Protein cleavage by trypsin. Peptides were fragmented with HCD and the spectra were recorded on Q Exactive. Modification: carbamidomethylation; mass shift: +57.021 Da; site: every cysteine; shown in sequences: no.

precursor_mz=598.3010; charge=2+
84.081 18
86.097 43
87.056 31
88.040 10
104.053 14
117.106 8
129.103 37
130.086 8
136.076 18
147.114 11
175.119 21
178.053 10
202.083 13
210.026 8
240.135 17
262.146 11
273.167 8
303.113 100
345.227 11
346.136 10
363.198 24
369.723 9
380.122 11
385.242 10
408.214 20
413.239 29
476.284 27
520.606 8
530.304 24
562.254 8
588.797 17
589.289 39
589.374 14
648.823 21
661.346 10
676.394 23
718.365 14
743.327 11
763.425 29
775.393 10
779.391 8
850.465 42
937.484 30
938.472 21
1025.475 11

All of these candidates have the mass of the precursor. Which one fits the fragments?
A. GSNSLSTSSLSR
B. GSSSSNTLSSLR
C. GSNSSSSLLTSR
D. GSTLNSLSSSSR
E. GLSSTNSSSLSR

The answer is C. Matched b and y fragment ions: 4 for A, 2 for B, 9 for C, 1 for D and 3 for E.

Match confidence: 0.99
Fragment ions:
- imm(L/I), 86.097
- imm(N), 87.056
- y1, 175.119
- b4, 346.136
- y3, 363.198
- y4, 476.284
- prec-18(2+), 589.289
- y5, 589.374
- y6, 676.394
- y7, 763.425
- y8, 850.465
- y9, 937.484